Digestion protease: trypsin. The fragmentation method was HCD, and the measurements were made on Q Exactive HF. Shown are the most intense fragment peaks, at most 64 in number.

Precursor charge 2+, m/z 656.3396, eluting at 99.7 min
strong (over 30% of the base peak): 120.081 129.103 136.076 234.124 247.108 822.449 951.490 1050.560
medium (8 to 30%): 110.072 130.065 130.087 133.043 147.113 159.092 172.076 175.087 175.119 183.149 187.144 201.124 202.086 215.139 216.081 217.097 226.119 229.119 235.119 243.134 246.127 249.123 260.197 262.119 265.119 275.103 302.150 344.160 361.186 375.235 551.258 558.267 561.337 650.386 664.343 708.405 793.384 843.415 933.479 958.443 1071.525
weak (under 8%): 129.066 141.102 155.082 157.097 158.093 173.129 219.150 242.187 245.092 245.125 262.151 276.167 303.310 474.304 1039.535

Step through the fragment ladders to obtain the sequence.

The precursor is at m/z 656.3396, its charge is 2+, and its neutral mass is 1310.665 Da.

Start at 19.018 (water plus a proton) and follow the y series from the C-terminus:
y1 175.119: +156.101 = R
y2 262.151: +87.032 = S
y3 375.235: +113.084 = L/I
y4 474.304: +99.069 = V
y5 561.337: +87.033 = S
y6 708.405: +147.068 = F
y7 822.449: +114.044 = N
y8 951.490: +129.041 = E
y9 1050.560: +99.070 = V
Remaining mass between the last y ion and MH+: 261.11 = a gap (could be F + N, in either order)

Reading the b ions from the N-terminus, with a proton (1.007) as the start:
b2 262.119: +261.112 = a gap (could be F + N, in either order)
b3 361.186: +99.067 = V

Reading, N- to C-terminus: <gap 261.112>VENFSVLSR (unresolved stretches are given as masses). L = Leu or Ile.

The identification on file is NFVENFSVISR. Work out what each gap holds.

NF weighs 261.111, for the gap of 261.112.
Peptide mass: 1310.662 Da (calculated).

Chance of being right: 99%
Labelled peaks: 175.119 y1; 262.151 y2; 375.235 y3; 474.304 y4; 561.337 y5; 708.405 y6; 822.449 y7; 951.490 y8; 1050.560 y9; 262.119 b2; 361.186 b3; 158.093 y1-17; 245.125 y2-17; 933.479 y8-18; 245.092 b2-17; 344.160 b3-17; 234.124 a2; 173.129 internal IS-28; 201.124 internal IS; 229.119 internal VE; 120.081 imm(F)